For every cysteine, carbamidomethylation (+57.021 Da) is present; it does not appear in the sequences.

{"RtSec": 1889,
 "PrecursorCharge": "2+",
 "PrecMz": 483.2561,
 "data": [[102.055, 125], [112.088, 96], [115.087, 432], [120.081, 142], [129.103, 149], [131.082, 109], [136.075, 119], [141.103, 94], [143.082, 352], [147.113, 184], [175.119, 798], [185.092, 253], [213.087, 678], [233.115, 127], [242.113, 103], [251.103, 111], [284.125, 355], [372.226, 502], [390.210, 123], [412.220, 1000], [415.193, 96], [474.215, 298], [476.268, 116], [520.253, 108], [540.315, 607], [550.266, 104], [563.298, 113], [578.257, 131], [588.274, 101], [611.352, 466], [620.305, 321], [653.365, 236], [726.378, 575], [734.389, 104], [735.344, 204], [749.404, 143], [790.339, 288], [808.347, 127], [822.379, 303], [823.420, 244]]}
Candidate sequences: {"AAPDAPAPGAK": "99%"}
Modified residues: none
Molecular formula: C42H68N12O14
Calculated mass: 964.4978 Da
Precursor mass error: -0.2 ppm
Matched intensity: 53%
Backbone bonds with an ion: 6 of 10
Precursor neutral mass: 964.498 Da
Specificity: one end was not made by the enzyme
Order not fixed by the main ion series: P6-A7, P8-A10
Assigned peaks: 412.220 is y9++ | 213.087 is internal PD | 540.315 is y6+ | 726.378 is y8+ | 372.226 is y4+ | 611.352 is y7+ | 115.087 is a2+ | 284.125 is internal APD | 143.082 is b2+ | 185.092 is internal PD-CO | 147.113 is y1+ | 129.103 is y1-H2O+

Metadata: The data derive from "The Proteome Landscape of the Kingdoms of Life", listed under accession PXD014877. Protein digestion was performed with trypsin. Acquisition: HCD on Q Exactive.